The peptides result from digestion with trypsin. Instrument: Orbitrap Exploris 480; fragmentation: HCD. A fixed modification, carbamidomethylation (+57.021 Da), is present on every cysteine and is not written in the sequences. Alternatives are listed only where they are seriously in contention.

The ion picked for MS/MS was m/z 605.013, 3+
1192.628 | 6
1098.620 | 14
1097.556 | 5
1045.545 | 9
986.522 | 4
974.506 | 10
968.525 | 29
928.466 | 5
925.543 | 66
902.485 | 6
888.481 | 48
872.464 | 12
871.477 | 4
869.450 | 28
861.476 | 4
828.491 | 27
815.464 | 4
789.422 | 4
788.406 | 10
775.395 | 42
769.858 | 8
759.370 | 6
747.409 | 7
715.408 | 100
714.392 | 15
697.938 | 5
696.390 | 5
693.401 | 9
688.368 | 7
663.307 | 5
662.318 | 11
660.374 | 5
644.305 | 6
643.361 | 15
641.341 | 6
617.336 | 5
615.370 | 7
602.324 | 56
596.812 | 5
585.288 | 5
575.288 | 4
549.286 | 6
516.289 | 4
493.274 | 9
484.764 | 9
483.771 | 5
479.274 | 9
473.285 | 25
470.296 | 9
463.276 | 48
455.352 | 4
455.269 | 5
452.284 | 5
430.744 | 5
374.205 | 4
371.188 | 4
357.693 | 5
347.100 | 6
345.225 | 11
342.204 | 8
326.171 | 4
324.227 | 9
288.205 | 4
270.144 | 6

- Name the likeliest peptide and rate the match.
  ISSMKDLLPILEQVAR
How sure: very high

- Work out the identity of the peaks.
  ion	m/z
b3-H2O+	270.144
int LLP	324.227
int DLL	342.204
y3+	345.225
y4-H2O+	455.269
y8++	463.276
int KDLL	470.296
y4+	473.285
b9-NH3++	484.764
b9++	493.274
y5+	602.324
b6-H2O+	644.305
b6+	662.318
y6+	715.408
a7+	747.409
b7+	775.395
y7+	828.491
b8+	888.481
y8+	925.543
b10+	1098.620

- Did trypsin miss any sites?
  Missed cleavage count: 1; located after K5.

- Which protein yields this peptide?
  Chaperonin GroEL 2 (groEL2, Q1D2S1), residues 226 to 241.

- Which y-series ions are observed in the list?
  y3, y4, y5, y6, y7 and y8.